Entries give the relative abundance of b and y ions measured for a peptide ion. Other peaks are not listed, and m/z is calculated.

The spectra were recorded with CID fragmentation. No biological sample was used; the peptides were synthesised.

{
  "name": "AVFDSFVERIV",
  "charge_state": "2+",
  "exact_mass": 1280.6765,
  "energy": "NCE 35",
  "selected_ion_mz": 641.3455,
  "peak_mz": [171.11, 231.17, 308.19, 318.18, 387.27, 425.25, 433.21, 482.76, 516.31, 520.24, 526.26, 556.29, 582.81, 605.83, 615.38, 667.31, 762.45, 766.38, 849.48, 895.42, 964.51, 1051.52, 1111.58, 1164.60, 1210.65],
  "i": [1, 2, 1, 1, 8, 1, 2, 1, 11, 3, 100, 14, 45, 1, 11, 5, 6, 6, 6, 6, 5, 29, 6, 5, 1],
  "label": ["b2", "y2", "y5²⁺", "b3", "y3", "y7²⁺", "b4", "y8²⁺", "y4", "b5", "b9²⁺", "y9²⁺", "b10²⁺", "y10²⁺", "y5", "b6", "y6", "b7", "y7", "b8", "y8", "b9", "y9", "b10", "y10"]
}

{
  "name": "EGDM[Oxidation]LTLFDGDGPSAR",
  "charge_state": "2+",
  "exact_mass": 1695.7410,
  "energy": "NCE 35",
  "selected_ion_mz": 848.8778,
  "peak_mz": [246.16, 302.10, 333.19, 430.24, 449.13, 461.21, 487.26, 562.22, 568.27, 602.29, 659.31, 663.27, 698.33, 774.34, 776.35, 784.36, 921.41, 923.42, 1034.49, 1038.44, 1095.47, 1135.54, 1210.49, 1248.62, 1267.51, 1364.57, 1395.66, 1451.60, 1522.64, 1567.71],
  "i": [1, 1, 1, 8, 2, 1, 38, 6, 1, 7, 39, 6, 5, 65, 15, 3, 100, 14, 57, 13, 1, 54, 14, 9, 2, 1, 1, 1, 3, 1],
  "label": ["y2", "b3", "y3", "y4", "b4", "y9²⁺", "y5", "b5", "y11²⁺", "y6", "y7", "b6", "y13²⁺", "y8", "b7", "y15²⁺", "y9", "b8", "y10", "b9", "b10", "y11", "b11", "y12", "b12", "b13", "y13", "b14", "b15", "y15"]
}

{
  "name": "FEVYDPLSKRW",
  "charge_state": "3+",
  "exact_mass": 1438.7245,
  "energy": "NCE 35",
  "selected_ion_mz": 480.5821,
  "peak_mz": [181.10, 205.10, 245.15, 277.12, 288.67, 345.21, 361.20, 376.19, 393.73, 451.25, 489.29, 532.78, 539.25, 540.27, 576.33, 582.31, 618.32, 646.84, 654.28, 689.41, 751.33, 786.46, 864.41, 901.49, 951.45],
  "i": [1, 2, 1, 31, 1, 1, 1, 6, 71, 4, 1, 22, 1, 1, 2, 100, 3, 20, 10, 1, 1, 2, 1, 1, 1],
  "label": ["y2²⁺", "y1", "y3²⁺", "b2", "y4²⁺", "y5²⁺", "y2", "b3", "y6²⁺", "y7²⁺", "y3", "y8²⁺", "b4", "b9²⁺", "y4", "y9²⁺", "b10²⁺", "y10²⁺", "b5", "y5", "b6", "y6", "b7", "y7", "b8"]
}

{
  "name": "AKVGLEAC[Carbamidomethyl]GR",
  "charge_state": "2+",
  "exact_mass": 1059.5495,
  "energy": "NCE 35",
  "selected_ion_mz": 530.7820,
  "peak_mz": [175.12, 200.14, 232.14, 235.16, 299.21, 335.20, 356.23, 381.68, 392.17, 415.22, 431.22, 463.21, 469.31, 495.26, 592.25, 598.36, 669.39, 705.33, 762.36, 829.42, 861.42, 886.45],
  "i": [5, 27, 2, 3, 20, 1, 5, 4, 10, 5, 6, 22, 14, 21, 32, 19, 7, 13, 84, 3, 100, 3],
  "label": ["y1", "b2", "y2", "b5²⁺", "b3", "b7²⁺", "b4", "y7²⁺", "y3", "b8²⁺", "y8²⁺", "y4", "b5", "y9²⁺", "y5", "b6", "b7", "y6", "y7", "b8", "y8", "b9"]
}

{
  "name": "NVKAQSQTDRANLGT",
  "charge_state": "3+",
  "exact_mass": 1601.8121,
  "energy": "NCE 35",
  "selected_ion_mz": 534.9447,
  "peak_mz": [177.09, 214.12, 271.16, 290.17, 314.67, 316.18, 342.21, 378.70, 404.21, 413.25, 424.22, 429.23, 475.25, 486.74, 488.25, 541.31, 564.79, 600.31, 628.34, 631.31, 631.35, 657.33, 695.36, 713.87, 742.38, 746.38, 756.40, 847.43, 857.45, 972.47, 975.49, 1128.58, 1199.61],
  "i": [2, 8, 1, 2, 1, 1, 1, 5, 3, 2, 2, 6, 16, 3, 1, 2, 5, 10, 3, 2, 2, 25, 18, 98, 100, 2, 2, 3, 1, 2, 1, 1, 1],
  "label": ["y2", "b2", "b5²⁺", "y3", "b6²⁺", "y6²⁺", "b3", "b7²⁺", "y4", "b4", "y8²⁺", "b8²⁺", "y5", "b9²⁺", "y9²⁺", "b5", "b10²⁺", "b11²⁺", "b6", "y12²⁺", "y6", "b12²⁺", "y13²⁺", "b13²⁺", "b14²⁺", "y7", "b7", "y8", "b8", "b9", "y9", "b10", "b11"]
}

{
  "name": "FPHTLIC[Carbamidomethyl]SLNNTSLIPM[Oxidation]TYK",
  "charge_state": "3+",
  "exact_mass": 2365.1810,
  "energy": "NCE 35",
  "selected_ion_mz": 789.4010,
  "peak_mz": [242.12, 245.13, 310.18, 328.16, 382.19, 384.70, 411.22, 441.24, 478.74, 483.24, 535.28, 535.28, 558.26, 592.30, 592.30, 596.32, 649.32, 649.33, 655.31, 699.85, 709.40, 743.36, 749.38, 768.40, 799.90, 856.45, 869.43, 881.48, 904.97, 942.48, 956.47, 968.51, 1029.01, 1061.54, 1069.55, 1069.56, 1110.55, 1183.59, 1183.60, 1297.64, 1297.65, 1398.68, 1410.73, 1485.72, 1497.76, 1598.80],
  "i": [1, 1, 1, 1, 1, 1, 1, 1, 1, 1, 3, 3, 1, 6, 6, 2, 10, 10, 100, 19, 9, 14, 1, 38, 11, 59, 3, 24, 1, 1, 1, 32, 3, 2, 13, 13, 3, 8, 8, 3, 3, 1, 1, 1, 1, 1],
  "label": ["b4²⁺", "b2", "y2", "y5²⁺", "b3", "y6²⁺", "y3", "y7²⁺", "b8²⁺", "b4", "b9²⁺", "y9²⁺", "y4", "b10²⁺", "y10²⁺", "b5", "b11²⁺", "y11²⁺", "y5", "b12²⁺", "b6", "b13²⁺", "y13²⁺", "y6", "b14²⁺", "b15²⁺", "b7", "y7", "b16²⁺", "y16²⁺", "b8", "y8", "b18²⁺", "y18²⁺", "b9", "y9", "b19²⁺", "b10", "y10", "b11", "y11", "b12", "y12", "b13", "y13", "b14"]
}

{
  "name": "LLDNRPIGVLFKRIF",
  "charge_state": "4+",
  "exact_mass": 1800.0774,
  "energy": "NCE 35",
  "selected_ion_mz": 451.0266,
  "peak_mz": [166.09, 188.46, 218.14, 227.18, 237.48, 275.18, 279.17, 282.19, 306.68, 308.20, 342.20, 355.20, 355.72, 397.25, 412.26, 435.27, 456.25, 456.28, 461.80, 487.30, 490.31, 508.31, 525.64, 546.33, 546.85, 563.34, 563.37, 595.38, 612.35, 673.43, 683.91, 709.40, 710.43, 730.45, 818.51, 822.48, 823.52, 978.57, 979.61, 1091.66],
  "i": [1, 1, 1, 3, 1, 1, 1, 1, 1, 1, 1, 1, 1, 1, 1, 1, 1, 1, 1, 17, 1, 1, 100, 1, 1, 35, 35, 1, 1, 1, 1, 1, 1, 1, 1, 1, 1, 1, 1, 1],
  "label": ["y1", "y4³⁺", "y3²⁺", "b2", "y5³⁺", "y6³⁺", "y2", "y4²⁺", "b5²⁺", "y7³⁺", "b3", "b6²⁺", "y5²⁺", "y10³⁺", "y6²⁺", "y3", "b4", "b12³⁺", "y7²⁺", "y12³⁺", "y8²⁺", "b13³⁺", "y13³⁺", "b10²⁺", "y9²⁺", "y14³⁺", "y4", "y10²⁺", "b5", "y11²⁺", "b12²⁺", "b6", "y5", "y12²⁺", "b14²⁺", "b7", "y6", "b9", "y8", "b10"]
}

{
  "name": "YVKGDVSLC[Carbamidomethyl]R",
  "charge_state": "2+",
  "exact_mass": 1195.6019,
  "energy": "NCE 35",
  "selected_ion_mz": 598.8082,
  "peak_mz": [175.12, 263.14, 282.14, 331.68, 335.15, 375.18, 375.20, 391.23, 448.23, 448.26, 467.74, 511.75, 517.28, 535.27, 563.28, 634.33, 662.35, 749.36, 749.38, 806.38, 862.47, 934.48, 1022.50, 1033.55],
  "i": [1, 2, 1, 1, 2, 1, 1, 2, 5, 5, 100, 1, 9, 13, 9, 15, 5, 7, 7, 54, 1, 24, 2, 1],
  "label": ["y1", "b2", "b5²⁺", "b6²⁺", "y2", "y6²⁺", "b7²⁺", "b3", "y3", "b4", "y8²⁺", "b9²⁺", "y9²⁺", "y4", "b5", "y5", "b6", "y6", "b7", "y7", "b8", "y8", "b9", "y9"]
}

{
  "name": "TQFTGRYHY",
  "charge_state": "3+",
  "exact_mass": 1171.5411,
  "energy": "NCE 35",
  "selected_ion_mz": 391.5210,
  "peak_mz": [182.08, 230.11, 319.14, 346.18, 348.17, 377.18, 398.69, 472.22, 478.23, 482.20, 496.24, 536.25, 695.33, 796.37, 854.42],
  "i": [7, 18, 1, 1, 2, 3, 3, 100, 1, 4, 8, 13, 1, 1, 1],
  "label": ["y1", "b2", "y2", "b6²⁺", "y5²⁺", "b3", "y6²⁺", "y7²⁺", "b4", "y3", "b8²⁺", "y8²⁺", "y5", "y6", "b7"]
}

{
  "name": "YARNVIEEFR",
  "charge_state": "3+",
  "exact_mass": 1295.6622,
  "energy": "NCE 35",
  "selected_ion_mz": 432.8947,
  "peak_mz": [175.12, 235.11, 253.13, 290.64, 302.66, 322.19, 347.18, 359.21, 391.21, 396.72, 423.73, 451.23, 488.25, 505.25, 531.79, 561.78, 567.31, 580.27, 604.32, 693.36, 717.40, 846.45, 975.49],
  "i": [4, 1, 1, 3, 16, 7, 9, 45, 1, 1, 11, 15, 3, 2, 7, 1, 4, 100, 31, 7, 6, 1, 1],
  "label": ["y1", "b2", "b4²⁺", "y4²⁺", "b5²⁺", "y2", "y5²⁺", "b6²⁺", "b3", "y6²⁺", "b7²⁺", "y3", "b8²⁺", "b4", "y8²⁺", "b9²⁺", "y9²⁺", "y4", "b5", "y5", "b6", "b7", "b8"]
}